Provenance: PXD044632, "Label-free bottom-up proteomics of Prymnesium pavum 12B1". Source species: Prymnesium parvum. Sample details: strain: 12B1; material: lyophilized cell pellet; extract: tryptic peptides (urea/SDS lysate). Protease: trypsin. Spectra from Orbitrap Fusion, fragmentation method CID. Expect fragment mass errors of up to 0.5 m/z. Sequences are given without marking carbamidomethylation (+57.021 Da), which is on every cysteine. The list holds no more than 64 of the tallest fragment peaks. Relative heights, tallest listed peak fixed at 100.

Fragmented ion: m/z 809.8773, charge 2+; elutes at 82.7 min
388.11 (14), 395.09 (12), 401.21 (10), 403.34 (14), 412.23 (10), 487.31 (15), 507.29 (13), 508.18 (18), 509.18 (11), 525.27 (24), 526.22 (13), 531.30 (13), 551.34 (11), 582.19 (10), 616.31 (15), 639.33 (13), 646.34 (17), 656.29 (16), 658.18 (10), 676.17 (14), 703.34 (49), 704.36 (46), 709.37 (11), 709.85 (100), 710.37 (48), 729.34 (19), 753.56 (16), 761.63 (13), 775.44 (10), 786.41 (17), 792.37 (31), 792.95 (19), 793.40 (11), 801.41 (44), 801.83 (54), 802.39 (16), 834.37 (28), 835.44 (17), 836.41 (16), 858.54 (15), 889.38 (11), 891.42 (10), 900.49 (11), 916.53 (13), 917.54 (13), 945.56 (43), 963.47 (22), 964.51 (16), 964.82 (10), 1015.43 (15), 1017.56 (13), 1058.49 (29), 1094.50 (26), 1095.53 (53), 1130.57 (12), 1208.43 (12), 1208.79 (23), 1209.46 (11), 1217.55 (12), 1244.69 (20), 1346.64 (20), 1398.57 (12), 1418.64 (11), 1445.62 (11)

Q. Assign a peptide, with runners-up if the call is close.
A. NSPIIMEMGDQEVR [99%]

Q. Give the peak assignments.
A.
y3	403.34
b4	412.23
b5-H2O	507.29
b5	525.27
y4	531.30
b6-NH3	639.33
y5	646.34
b6	656.29
y6	703.34
y12^2	709.37
parent-NH3^2	801.83
y7	834.37
y7 M+1	835.44
b8	916.53
y8	963.47
y8 M+1	964.51
y9	1094.50

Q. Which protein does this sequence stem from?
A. Uncharacterized protein (AB1Y20_006829, A0AB34IZZ9), residues 202 to 215.

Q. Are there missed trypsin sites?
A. No missed cleavages.

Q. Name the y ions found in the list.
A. y3, y4, y5, y6, y7, y8, y9 and y12.